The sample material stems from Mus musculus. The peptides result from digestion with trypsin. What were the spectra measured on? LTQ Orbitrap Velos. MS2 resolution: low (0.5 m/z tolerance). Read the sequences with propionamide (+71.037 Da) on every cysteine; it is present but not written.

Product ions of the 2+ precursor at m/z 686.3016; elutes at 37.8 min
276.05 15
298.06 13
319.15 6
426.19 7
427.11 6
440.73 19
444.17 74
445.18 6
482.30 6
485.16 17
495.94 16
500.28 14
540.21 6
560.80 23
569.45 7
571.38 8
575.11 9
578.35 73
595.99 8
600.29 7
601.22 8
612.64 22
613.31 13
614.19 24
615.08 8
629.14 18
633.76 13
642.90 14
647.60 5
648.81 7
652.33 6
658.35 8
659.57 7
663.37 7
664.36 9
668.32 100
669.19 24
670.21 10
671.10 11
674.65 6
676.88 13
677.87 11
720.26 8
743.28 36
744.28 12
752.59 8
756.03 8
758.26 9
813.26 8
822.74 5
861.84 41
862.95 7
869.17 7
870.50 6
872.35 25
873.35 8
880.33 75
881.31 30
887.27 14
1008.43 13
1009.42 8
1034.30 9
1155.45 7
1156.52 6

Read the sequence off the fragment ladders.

The precursor m/z of 686.3016 at charge 2+ translates to a neutral mass of 1370.589 Da.

y ions, from the C-terminus, starting at water plus a proton (19.018):
y ion 485.16: +466.14 = a stretch of undetermined residues
y ion 614.19: +129.03 = E
y ion 743.28: +129.09 = E
y ion 880.33: +137.05 = H
y ion 1008.43: +128.10 = K/Q
y ion 1155.45: +147.02 = F
Taking the last y ion from MH+ leaves 216.15 = maybe D + T, or E + S; order not shown

Take a proton (1.007) as the start and read the b series from the N-terminus:
b ion 629.14: +628.13 = a stretch of undetermined residues
b ion 758.26: +129.12 = E
b ion 887.27: +129.01 = E
b ion 1034.30: +147.03 = F
Subtract the last b ion from the whole peptide (MH+, less water): 319.29 = maybe R + Y; order not shown

Partial sequence: [216.15]F(K/Q)HEEF[319.29].

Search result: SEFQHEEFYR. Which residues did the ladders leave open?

The gap of 216.15 is SE, calculated 216.075.
The gap of 319.29 is YR, calculated 319.164.
Calculated mass 1370.589 Da; observed 1370.589 Da.

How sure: 0.99
Ions assigned: 440.73 [y6 2+] | 444.17 [b7 2+] | 485.16 [y3] | 578.35 [y8 2+] | 601.22 [a5] | 614.19 [y4] | 615.08 [y4 iso1] | 629.14 [b5] | 642.90 [y9 2+] | 743.28 [y5] | 744.28 [y5 iso1] | 758.26 [b6] | 880.33 [y6] | 881.31 [y6 iso1] | 887.27 [b7] | 1008.43 [y7] | 1009.42 [y7 iso1] | 1034.30 [b8] | 1155.45 [y8] | 1156.52 [y8 iso1]